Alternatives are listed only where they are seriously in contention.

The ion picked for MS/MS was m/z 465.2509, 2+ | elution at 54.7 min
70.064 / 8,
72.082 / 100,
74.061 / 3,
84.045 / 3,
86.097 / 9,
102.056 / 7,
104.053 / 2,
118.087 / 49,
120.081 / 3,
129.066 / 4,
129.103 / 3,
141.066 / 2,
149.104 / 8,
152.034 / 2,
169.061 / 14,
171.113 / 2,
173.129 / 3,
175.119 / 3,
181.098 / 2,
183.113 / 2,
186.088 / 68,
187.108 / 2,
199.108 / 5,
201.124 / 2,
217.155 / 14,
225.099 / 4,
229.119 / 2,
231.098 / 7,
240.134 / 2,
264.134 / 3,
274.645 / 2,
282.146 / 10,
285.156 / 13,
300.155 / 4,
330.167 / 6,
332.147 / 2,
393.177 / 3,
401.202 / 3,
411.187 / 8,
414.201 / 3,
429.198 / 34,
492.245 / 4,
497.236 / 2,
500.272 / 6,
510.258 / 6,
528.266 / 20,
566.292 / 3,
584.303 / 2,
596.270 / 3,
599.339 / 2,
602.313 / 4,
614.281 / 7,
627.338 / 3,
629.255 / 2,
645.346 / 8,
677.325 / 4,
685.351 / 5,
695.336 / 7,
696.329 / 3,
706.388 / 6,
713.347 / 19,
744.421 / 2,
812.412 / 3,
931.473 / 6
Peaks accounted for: 118.09 = y1; 217.16 = y2; 645.35 = y6; 744.42 = y7; 186.09 = b2; 285.16 = b3; 584.30 = b6; 713.35 = b7; 812.41 = b8; 627.34 = y6-H2O; 169.06 = b2-NH3; 566.29 = b6-H2O; 695.34 = b7-H2O; 685.35 = a7; 171.11 = int PT-CO; 181.10 = int PT-H2O; 199.11 = int PT; 201.12 = int EV-CO; 229.12 = int EV; 231.10 = int TE; 282.15 = int PTT-H2O; 300.16 = int PTT; 330.17 = int TEV; 332.15 = int TTE; 429.20 = int PTTE; 528.27 = int PTTEV; 70.06 = Imm-P; 72.08 = Imm-V; 74.06 = Imm-T; 84.05 = Imm-E-H2O; 102.06 = Imm-E
Likeliest peptide: GQVPTTEVV, 95%
Elemental formula: C40H68N10O15; Bonds covered: 5 of 8; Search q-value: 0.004; Observed mass: 928.487 Da; Residues whose order the peaks leave open: G1-Q2, P4-T6

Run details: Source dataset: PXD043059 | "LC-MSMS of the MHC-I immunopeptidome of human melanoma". Taxon: Homo sapiens. Sample details: extract: MHC class I immunoprecipitated peptides. Peptides analyzed as is, no protease digest. Spectra were acquired on orbitrap.